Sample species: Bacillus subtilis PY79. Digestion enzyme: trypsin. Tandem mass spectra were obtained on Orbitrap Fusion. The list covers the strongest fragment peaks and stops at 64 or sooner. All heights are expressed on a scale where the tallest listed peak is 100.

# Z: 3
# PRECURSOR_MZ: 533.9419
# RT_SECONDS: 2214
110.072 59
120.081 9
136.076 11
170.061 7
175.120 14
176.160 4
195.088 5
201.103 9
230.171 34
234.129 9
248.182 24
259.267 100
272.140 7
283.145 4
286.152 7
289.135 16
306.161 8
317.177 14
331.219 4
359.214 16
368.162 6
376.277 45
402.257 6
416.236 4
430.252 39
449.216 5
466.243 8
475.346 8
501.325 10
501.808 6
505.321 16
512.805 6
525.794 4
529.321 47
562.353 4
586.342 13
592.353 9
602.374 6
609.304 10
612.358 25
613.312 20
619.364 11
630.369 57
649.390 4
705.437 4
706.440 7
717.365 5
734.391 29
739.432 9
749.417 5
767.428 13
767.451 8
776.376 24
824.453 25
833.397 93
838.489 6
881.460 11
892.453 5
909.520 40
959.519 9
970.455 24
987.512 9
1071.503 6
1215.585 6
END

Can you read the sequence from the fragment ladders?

The precursor at m/z 533.9419 with charge 3+ has a neutral mass of 1598.804 Da.

With water plus a proton (19.018) as the starting point, the y ladder from the C-terminus reads:
y1 175.120: +156.102 = R
y3 466.243: +291.123 = a gap consistent with Q + Y
y4 613.312: +147.069 = F
y5 776.376: +163.064 = Y
y6 833.397: +57.021 = G
y7 970.455: +137.058 = H
y8 1071.503: +101.048 = T
From: last y ion; to: whole peptide (MH+); difference: 528.31 = a gap consistent with L/I + W, after taking off the terminal +229.16

b series from the N-terminal end, starting value H+ (1.007):
b1 359.214: +358.207 = E with the terminal +229.16
b2 430.252: +71.038 = A
b3 529.321: +99.069 = V
b4 630.369: +101.048 = T
b5 767.428: +137.059 = H
b6 824.453: +57.025 = G
b7 987.512: +163.059 = Y

That gives [TMT6plex]-EAVTHGYF(291.123 Da)R; these steps do not settle the rest.

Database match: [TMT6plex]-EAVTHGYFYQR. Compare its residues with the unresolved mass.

YQ weighs 291.122, for the gap of 291.123.
Peptide mass: 1598.804 Da (calculated).

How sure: very strong
Fragment matches: 110.072 -> immonium H; 120.081 -> immonium F; 136.076 -> immonium Y; 175.120 -> y1; 195.088 -> internal HG; 230.171 -> cleaved tag; 286.152 -> y2-NH3; 331.219 -> a1; 359.214 -> b1; 368.162 -> internal GYF; 402.257 -> a2; 430.252 -> b2; 449.216 -> y3-NH3; 466.243 -> y3; 501.325 -> a3; 529.321 -> b3; 602.374 -> a4; 612.358 -> b4-H2O; 613.312 -> y4; 630.369 -> b4; 739.432 -> a5; 749.417 -> b5-H2O; 767.428 -> b5; 776.376 -> y5; 824.453 -> b6; 833.397 -> y6; 959.519 -> a7; 970.455 -> y7; 987.512 -> b7; 1071.503 -> y8